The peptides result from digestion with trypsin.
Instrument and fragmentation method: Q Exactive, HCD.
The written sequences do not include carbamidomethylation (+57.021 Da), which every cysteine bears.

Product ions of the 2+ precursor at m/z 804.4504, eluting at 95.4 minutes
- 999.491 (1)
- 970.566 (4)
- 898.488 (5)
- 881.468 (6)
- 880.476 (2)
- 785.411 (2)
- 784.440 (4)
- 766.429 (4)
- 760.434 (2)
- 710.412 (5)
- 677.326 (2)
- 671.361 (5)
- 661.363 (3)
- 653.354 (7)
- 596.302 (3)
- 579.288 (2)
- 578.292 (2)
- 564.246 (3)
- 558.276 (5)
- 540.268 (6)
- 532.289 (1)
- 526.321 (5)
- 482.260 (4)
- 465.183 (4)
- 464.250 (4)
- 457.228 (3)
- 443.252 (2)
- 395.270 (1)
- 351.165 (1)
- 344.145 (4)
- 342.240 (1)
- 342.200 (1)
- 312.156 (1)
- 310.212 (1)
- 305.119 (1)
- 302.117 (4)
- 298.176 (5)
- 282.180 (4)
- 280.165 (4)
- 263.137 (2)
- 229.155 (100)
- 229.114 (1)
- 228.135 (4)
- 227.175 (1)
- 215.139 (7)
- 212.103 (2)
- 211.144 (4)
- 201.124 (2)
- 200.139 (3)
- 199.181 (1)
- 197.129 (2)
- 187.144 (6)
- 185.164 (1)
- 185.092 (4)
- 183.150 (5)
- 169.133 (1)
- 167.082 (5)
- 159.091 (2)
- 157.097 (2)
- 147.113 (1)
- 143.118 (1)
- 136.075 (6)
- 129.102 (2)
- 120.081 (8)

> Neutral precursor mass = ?
M = (m/z − 1.00728) × 2 = 1606.886 Da.

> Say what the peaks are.
229.155 y2; 215.139 b2; 653.354 b6-H2O; 187.144 a2; 540.268 b5-H2O; 881.468 b8-NH3; 898.488 b8; 671.361 b6; 710.412 y7; 558.276 b5; 167.082 PS-H2O internal; 298.176 PSL internal; 526.321 y5; 784.440 b7; 211.144 y2-H2O; 766.429 b7-H2O; 185.092 PS internal; 482.260 PSPSL internal; 228.135 LN internal; 280.165 PSL-H2O internal; 344.145 LDD internal; 457.228 LLDD internal; 200.139 LN-CO internal; 197.129 b2-H2O; 880.476 b8-H2O; 443.252 b4; 201.124 SL internal; 157.097 PS-CO internal; 212.103 NP internal; 227.175 LL internal; 310.212 b3-H2O; 199.181 LL-CO internal; 342.200 LLD internal; 342.240 y3

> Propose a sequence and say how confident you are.
TLLDDLLNPSPSLPL
Match confidence: firm

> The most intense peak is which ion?
m/z 229.155 is due to y2, that is, the last 2 residues (PL), charge 1+.

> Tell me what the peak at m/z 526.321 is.
The ion observed at m/z 526.321 is y5. It represents the last 5 residues (PSLPL), charge 1+.